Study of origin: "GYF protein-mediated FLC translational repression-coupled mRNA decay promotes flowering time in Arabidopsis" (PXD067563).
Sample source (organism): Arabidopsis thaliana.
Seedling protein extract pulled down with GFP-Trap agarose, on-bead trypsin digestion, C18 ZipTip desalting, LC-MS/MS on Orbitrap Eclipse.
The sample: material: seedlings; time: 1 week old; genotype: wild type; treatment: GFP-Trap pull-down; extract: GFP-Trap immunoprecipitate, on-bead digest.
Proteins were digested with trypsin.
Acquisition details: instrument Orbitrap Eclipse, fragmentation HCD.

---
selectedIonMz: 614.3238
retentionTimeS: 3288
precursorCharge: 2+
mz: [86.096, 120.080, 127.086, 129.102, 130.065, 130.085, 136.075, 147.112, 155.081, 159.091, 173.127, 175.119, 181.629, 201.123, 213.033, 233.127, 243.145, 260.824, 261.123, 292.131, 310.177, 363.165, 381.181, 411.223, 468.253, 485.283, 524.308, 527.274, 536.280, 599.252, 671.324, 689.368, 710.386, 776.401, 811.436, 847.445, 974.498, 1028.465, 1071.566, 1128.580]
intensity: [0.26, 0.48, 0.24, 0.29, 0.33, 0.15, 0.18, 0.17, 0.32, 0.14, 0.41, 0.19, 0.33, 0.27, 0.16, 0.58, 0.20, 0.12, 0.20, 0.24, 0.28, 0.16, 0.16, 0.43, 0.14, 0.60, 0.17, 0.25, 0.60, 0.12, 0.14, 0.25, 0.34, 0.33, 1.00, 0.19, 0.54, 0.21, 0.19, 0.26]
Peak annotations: y1 +K 147.112, y2 +Y 310.177, y3 +T 411.223, y4 +I 524.308, y5 +W 710.386, y6 +T 811.436, y7 +Y 974.498, y8^2+ +P 536.280, y9 +G 1128.580, y1-NH3 130.085, y8-H2O^2+ 527.274, a2 129.102, int GP-CO 127.086, int GP 155.081, int PY-CO 233.127, int PY 261.123, imm(L/I) 86.096, imm(Y) 136.075, imm(W) 159.091
Peptide call: VGPYTWITYK (confident)
Modifications: none | Bonds covered: 9 of 9 | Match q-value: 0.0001 | Measured neutral mass: 1226.633 Da